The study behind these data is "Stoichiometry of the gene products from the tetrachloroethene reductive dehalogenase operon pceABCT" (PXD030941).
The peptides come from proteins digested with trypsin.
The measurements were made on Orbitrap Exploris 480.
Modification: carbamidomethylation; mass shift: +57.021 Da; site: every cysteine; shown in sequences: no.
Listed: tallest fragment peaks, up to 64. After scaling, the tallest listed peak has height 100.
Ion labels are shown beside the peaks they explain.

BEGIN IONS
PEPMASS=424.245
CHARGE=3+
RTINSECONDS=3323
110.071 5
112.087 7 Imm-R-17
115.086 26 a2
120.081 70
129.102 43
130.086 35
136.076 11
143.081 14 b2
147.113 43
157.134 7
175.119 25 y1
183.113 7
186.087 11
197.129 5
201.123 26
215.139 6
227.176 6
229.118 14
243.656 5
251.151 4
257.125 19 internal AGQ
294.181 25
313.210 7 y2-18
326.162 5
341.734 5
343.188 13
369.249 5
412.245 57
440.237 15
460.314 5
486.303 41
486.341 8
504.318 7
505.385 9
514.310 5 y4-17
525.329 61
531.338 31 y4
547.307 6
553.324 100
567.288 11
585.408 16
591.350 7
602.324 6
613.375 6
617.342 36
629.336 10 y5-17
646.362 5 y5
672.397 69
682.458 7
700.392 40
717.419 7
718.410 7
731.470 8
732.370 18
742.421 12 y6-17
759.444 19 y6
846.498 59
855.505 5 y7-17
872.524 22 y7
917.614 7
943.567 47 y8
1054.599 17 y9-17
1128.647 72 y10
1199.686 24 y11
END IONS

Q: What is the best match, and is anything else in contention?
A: AAGQALLDSLRR
Confidence in the match: near certain, 99%

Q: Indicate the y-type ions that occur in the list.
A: y1, y4, y5, y6, y7, y8, y10 and y11.

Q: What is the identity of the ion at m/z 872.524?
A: What appears at m/z 872.524 is y7, namely the last 7 residues (LLDSLRR), charge 1+.